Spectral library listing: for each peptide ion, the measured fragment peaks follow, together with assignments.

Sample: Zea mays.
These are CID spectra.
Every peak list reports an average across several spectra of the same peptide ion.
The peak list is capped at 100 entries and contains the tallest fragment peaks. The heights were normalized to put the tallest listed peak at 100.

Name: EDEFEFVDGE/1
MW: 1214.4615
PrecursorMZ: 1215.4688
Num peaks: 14
566.2365 58 y5
632.2085 18 b5-H2O
650.2210 25 b5
651.2378 12
695.2838 26 y6
769.2973 14 a6
779.2742 18 b6-H2O
797.2903 100 b6
878.3359 21 b7-H2O
896.3571 92 b7
971.3614 13 y8
993.3643 7 b8-H2O
1011.3879 28 b8
1069.4148 8
Est. probability: 99%

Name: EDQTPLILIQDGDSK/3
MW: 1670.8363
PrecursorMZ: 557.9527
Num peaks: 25
199.1819 8
234.1471 20 y2
406.1935 24 y4
456.1834 10 b4-H2O
474.1883 14 b4
521.2248 41 y5
553.2334 4 b5-H2O
571.2369 3 b5
631.2729 25 y6-H2O
632.2564 61 y6-NH3
633.2425 4
648.3035 5
649.2841 100 y6
655.3306 3
656.3302 4 a6
666.3167 20 b6-H2O
684.3323 40 b6
762.3701 100 y7
779.3975 28 b7-H2O
797.4146 35 b7
875.4600 71 y8
876.4464 8
892.5011 6 b8-H2O
910.5099 28 b8
988.5279 7 y9
Est. probability: 99%

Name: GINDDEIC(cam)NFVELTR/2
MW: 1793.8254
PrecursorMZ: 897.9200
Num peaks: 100
233.1549 12
261.1553 9
276.1611 12 y2
314.1345 10
321.1328 9
329.1521 8
345.0924 14
389.2420 17 y3
416.1788 8
438.2026 10
447.1508 8
472.1616 9
474.1382 27 internal NDDE
474.1510 21
498.1966 13
505.2241 11
515.2021 20 b5
516.1935 8
518.1872 8 internal DEIC(cam)
518.2856 61 y4
553.3334 28
554.3436 19
559.3151 8
563.2809 9
616.2335 10
617.2457 15
617.3517 22 y5
626.2392 15 b6-H2O
627.2178 19 b6-NH3
629.2906 10
638.7674 12
644.2466 72 b6
646.8046 13
664.8118 9
670.3173 10
703.3063 8
705.8105 9
711.3194 15
722.2876 8
726.3124 7
729.3266 22 a7
739.3047 9
739.8686 8
740.2986 19 b7-NH3
746.2752 10
757.3255 38 b7
761.0063 9
764.4181 24 y6
768.4172 11
782.8389 11
786.2621 13
786.3842 11
787.9899 7
792.3685 13
804.3430 11 y13-NH3++
812.3349 14
812.8520 12 y13++
813.8612 15
814.3789 14
823.3858 14
826.8633 8
833.4458 12
840.3468 11
851.3858 7
852.3021 7
854.4037 8
873.4762 8
878.3041 7
878.4597 48 y7
883.4568 11
883.9097 9
888.4676 13
888.8949 24 precursor-H2O++
890.9453 8
899.9860 9
900.3331 12 b8-NH3
917.3554 23 b8
919.3134 12
926.9786 9
939.5314 7
957.4577 8
964.4588 12
1012.4562 13
1014.3752 9 b9-NH3
1018.4245 8
1021.4488 13
1038.4896 100 y8
1097.4977 9
1107.4207 13
1151.5778 39 y9
1153.5665 15
1161.4437 14 b10-NH3
1178.4633 11 b10
1190.5115 8
1260.5416 9
1261.4952 10
1279.5826 10
1280.6149 8 y10
1281.6191 12 y10 M+1
1510.6708 12 y12
Est. probability: 99%